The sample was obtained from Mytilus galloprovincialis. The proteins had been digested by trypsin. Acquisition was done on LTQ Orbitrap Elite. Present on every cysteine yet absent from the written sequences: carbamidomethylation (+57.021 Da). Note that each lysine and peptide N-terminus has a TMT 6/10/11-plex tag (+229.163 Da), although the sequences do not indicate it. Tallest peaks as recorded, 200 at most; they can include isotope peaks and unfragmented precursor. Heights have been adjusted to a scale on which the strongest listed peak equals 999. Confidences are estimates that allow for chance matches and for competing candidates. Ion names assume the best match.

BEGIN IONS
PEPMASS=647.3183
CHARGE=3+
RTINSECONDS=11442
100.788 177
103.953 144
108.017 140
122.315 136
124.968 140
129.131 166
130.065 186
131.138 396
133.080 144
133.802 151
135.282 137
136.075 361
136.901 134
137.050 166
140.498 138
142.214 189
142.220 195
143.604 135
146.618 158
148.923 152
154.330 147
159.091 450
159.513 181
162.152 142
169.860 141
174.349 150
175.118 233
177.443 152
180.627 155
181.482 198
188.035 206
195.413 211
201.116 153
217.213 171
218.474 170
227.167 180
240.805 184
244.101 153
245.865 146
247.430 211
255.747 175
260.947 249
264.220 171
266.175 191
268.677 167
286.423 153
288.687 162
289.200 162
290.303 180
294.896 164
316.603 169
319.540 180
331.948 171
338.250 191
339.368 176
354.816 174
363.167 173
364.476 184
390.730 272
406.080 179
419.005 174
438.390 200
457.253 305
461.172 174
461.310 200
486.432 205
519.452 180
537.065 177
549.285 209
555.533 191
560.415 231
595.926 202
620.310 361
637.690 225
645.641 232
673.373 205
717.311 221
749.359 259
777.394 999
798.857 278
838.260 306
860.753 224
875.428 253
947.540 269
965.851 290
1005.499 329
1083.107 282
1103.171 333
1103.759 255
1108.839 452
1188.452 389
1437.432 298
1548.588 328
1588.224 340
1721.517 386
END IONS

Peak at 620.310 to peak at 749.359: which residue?
The spacing of 129.049 matches glutamate (E), whose residue mass is 129.043.

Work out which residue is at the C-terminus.
Arginine, R.

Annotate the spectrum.
* 175.12 = y1
* 457.25 = y4
* 620.31 = y5
* 749.36 = y6
* 549.29 = b3
* 777.39 = b5
* 1005.50 = b7
* 136.08 = Imm-Y
* 159.09 = Imm-W
* 129.13 = tag reporter
* 131.14 = tag reporter

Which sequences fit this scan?
FDGLDLDWEYPANR - confident, 98%

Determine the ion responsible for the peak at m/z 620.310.
Ion y5 is the peak at m/z 620.310: the last 5 residues (YPANR), charge 1+.

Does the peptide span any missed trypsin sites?
No missed sites.